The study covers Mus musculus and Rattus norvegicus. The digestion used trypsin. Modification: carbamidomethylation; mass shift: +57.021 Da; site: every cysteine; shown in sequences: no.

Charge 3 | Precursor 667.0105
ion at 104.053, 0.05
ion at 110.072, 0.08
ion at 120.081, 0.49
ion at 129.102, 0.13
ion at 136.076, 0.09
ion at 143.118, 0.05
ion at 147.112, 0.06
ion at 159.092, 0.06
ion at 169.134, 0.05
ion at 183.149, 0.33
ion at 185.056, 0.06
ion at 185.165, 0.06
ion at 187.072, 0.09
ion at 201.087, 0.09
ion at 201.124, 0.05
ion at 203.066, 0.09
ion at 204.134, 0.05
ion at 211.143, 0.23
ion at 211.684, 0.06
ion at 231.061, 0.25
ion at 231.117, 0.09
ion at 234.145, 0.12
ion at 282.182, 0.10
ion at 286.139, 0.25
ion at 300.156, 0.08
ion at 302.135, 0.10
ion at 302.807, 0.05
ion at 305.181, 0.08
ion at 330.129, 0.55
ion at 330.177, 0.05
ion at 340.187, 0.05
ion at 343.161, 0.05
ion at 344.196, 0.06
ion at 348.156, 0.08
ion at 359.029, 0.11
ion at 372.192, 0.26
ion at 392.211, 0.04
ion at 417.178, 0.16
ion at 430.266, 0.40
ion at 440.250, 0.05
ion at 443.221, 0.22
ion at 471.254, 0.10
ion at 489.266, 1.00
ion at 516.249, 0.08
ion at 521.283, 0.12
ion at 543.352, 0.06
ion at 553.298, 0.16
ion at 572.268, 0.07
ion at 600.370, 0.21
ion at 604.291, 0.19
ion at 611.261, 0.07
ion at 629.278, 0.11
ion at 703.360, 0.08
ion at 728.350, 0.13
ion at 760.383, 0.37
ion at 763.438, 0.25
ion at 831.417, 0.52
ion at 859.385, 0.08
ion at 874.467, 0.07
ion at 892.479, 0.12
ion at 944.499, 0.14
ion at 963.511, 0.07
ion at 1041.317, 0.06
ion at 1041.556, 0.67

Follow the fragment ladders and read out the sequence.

Given a precursor m/z of 667.0105 and a charge of 3+, the neutral mass equals 1998.010 Da.

In the y series, reading runs from the C-terminus and begins at water plus a proton (19.018):
y1 147.112: +128.094 = K
y2 204.134: +57.022 = G
y3 305.181: +101.047 = T
y4 392.211: +87.030 = S
y5 489.266: +97.055 = P
y6 604.291: +115.025 = D
y7 703.360: +99.069 = V
y8 760.383: +57.023 = G
y9 831.417: +71.034 = A
y10 944.499: +113.082 = L/I
y11 1041.556: +97.057 = P
From the last y ion up to MH+: 957.46 = an open gap

b ladder as read from the N-terminus, with a proton (1.007) as the base:
b2 231.061: +230.054 = possibly D + D
b3 330.129: +99.068 = V
b? 629.278: +299.149 = a gap, perhaps L/I + W
b? 728.350: +99.072 = V
b? 859.385: +131.035 = M

Between the cleavages of b 859.385 and y 1041.556, by the precursor mass: 99.08 = V

Partial sequence: <230.054>V<299.149>VMVPLAGVDPSTGK. L = Leu or Ile.

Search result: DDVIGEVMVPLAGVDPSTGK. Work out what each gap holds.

DD accounts for the 230.054 gap (calc. 230.054).
IGE accounts for the 299.149 gap (calc. 299.148).
The whole peptide comes to 1997.998 Da, against 1998.010 measured.

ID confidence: high
Annotated peaks: 104.053 immonium M; 129.102 y(1)-H2O; 147.112 y(1); 183.149 internal PL-CO; 187.072 internal GE; 203.066 a(2); 204.134 y(2); 211.143 internal PL; 231.061 b(2); 231.117 internal VM; 282.182 internal PLA; 286.139 internal GEV; 300.156 internal IGE; 302.135 a(3); 305.181 y(3); 330.129 b(3); 343.161 internal AGVD; 392.211 y(4); 417.178 internal GEVM; 471.254 y(5)-H2O; 489.266 y(5); 521.283 y(11)²⁺; 553.298 internal PLAGVD; 604.291 y(6); 611.261 b(6)-H2O; 629.278 b(6); 703.360 y(7); 728.350 b(7); 760.383 y(8); 831.417 y(9); 859.385 b(8); 944.499 y(10); 1041.556 y(11)